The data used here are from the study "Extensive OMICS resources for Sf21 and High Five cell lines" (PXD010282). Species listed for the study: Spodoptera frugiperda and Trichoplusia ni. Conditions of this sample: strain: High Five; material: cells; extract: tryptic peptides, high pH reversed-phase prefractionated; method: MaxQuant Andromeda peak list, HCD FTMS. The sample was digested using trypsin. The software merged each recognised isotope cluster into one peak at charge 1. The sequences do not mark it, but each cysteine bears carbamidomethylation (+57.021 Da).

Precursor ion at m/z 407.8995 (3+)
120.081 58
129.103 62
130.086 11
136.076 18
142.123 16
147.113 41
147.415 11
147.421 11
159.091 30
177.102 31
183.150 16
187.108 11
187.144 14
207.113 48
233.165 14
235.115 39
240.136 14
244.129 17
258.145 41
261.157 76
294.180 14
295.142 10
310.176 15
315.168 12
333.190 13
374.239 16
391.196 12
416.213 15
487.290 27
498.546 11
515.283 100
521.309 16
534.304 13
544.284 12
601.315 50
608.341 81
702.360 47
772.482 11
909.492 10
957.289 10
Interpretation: KETGVVSFINK (prob. 99%)
Elemental formula: C55H92N14O17 | Precursor error: +0.1 ppm | Share of listed intensity explained: 55% | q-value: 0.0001 | Protein's organism: Trichoplusia ni | Order not shown by the fragments: K1-E2, T3-G4
Marked peaks:
120.081 → imm(F)
129.103 → y1-H2O
130.086 → y1-NH3
147.113 → y1
187.108 → int. VS
240.136 → b2-H2O
244.129 → y2-NH3
258.145 → b2
261.157 → y2
374.239 → y3
416.213 → b4
487.290 → a5
515.283 → b5
521.309 → y4
608.341 → y5